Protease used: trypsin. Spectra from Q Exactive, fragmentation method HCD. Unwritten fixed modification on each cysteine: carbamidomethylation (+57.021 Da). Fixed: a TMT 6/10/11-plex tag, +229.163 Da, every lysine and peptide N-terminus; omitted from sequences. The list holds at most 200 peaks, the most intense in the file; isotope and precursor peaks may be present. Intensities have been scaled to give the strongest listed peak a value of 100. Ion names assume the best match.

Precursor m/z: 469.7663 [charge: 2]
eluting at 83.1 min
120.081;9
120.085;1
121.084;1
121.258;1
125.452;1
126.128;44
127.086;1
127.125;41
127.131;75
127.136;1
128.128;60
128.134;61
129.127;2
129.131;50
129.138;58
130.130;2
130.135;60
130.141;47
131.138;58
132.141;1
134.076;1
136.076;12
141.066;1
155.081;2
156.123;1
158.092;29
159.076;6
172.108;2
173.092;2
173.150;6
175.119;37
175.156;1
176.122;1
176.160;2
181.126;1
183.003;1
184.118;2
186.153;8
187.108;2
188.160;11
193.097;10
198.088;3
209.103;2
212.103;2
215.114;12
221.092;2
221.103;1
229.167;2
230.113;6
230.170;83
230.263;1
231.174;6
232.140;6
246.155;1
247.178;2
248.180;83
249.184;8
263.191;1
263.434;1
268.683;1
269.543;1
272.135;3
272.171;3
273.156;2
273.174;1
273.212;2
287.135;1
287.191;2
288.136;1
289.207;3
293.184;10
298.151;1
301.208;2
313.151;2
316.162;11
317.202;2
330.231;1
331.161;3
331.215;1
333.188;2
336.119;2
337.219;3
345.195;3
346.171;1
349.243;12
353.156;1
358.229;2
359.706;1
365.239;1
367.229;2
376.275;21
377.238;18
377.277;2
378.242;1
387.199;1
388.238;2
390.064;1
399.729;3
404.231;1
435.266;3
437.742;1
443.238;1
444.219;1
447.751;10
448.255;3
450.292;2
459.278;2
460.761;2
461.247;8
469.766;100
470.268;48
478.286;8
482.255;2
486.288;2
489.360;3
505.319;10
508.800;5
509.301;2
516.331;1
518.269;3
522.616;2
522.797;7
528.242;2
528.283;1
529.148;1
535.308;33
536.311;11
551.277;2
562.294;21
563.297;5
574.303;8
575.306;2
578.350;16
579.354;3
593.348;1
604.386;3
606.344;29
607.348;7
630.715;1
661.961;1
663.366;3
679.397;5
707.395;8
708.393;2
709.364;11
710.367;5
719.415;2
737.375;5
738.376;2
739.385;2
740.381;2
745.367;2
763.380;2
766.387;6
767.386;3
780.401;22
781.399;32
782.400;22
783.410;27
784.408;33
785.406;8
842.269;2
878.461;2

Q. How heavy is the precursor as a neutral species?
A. 937.518 Da, the result of (m/z minus 1.00728) times 2.

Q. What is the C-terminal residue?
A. R (arginine).

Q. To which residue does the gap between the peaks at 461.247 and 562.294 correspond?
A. For a gap of 101.047, the match is threonine (T), with residue mass 101.048.

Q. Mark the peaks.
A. 175.119 (y1 +R) | 232.140 (y2 +G) | 333.188 (y3 +T) | 461.247 (y5 +GA) | 562.294 (y6 +T) | 377.238 (b1 +F) | 478.286 (b2 +T) | 535.308 (b3 +G) | 606.344 (b4 +A) | 707.395 (b5 +T) | 158.092 (y1-NH3) | 215.114 (y2-NH3) | 316.162 (y3-NH3) | 387.199 (y4-NH3) | 443.238 (y5-H2O) | 444.219 (y5-NH3) | 349.243 (a1) | 450.292 (a2) | 578.350 (a4) | 679.397 (a5) | 460.761 (precursor-H2O(2+)) | 469.766 (precursor(2+)) | 212.103 (internal TGA-H2O) | 230.113 (internal TGA) | 287.135 (internal GATG) | 331.161 (internal TGAT) | 120.081 (F immonium) | 230.170 (whole tag) | 126.128 (reporter) | 127.125 (reporter) | 127.131 (reporter) | 127.136 (reporter) | 128.128 (reporter) | 128.134 (reporter) | 129.127 (reporter) | 129.131 (reporter) | 129.138 (reporter) | 130.130 (reporter) | 130.135 (reporter) | 130.141 (reporter) | 131.138 (reporter) | 121.084 (F immonium isotope) | 132.141 (reporter isotope) | 176.122 (y1 isotope) | 231.174 (whole tag isotope) | 378.242 (b1 isotope) | 470.268 (precursor(2+) isotope) | 536.311 (b3 isotope) | 563.297 (y6 isotope) | 579.354 (a4 isotope) | 607.348 (b4 isotope) | 708.393 (b5 isotope)

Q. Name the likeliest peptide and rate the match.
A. FTGATGR
ID confidence: almost certain, 99%